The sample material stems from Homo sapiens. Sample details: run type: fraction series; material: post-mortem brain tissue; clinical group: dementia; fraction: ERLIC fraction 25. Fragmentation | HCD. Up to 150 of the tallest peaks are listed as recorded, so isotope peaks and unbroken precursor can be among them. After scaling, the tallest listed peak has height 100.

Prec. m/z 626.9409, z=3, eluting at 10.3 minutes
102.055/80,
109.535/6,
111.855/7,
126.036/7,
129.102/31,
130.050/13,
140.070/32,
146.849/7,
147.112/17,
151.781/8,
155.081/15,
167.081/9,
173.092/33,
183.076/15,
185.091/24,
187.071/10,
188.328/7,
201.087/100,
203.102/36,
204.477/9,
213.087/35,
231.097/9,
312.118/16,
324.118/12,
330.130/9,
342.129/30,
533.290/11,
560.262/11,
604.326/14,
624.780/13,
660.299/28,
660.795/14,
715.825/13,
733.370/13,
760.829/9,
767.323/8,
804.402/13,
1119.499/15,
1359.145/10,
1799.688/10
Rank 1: ETEAEAEGEEAEAKEEK 99%
Formula: C75H119N19O37
Matched intensity: 71%
Cleavages seen: 10 of 16
Order taken from the database: E1-T2, E3-E5, G8-E10
Explained peaks: 147.11: y1, 203.10: y3++, 533.29: y4, 604.33: y5, 733.37: y6, 804.40: y7, 560.26: y10++, 624.78: y11++, 660.30: y12++, 231.10: b2, 129.10: y1-H2O, 213.09: b2-H2O, 342.13: b3-H2O, 102.06: a1, 173.09: int. EA-CO, 183.08: int. EA-H2O, 187.07: int. EG, 201.09: int. EA, 312.12: int. EAE-H2O, 330.13: int. EAE, 660.80: y12++ M+1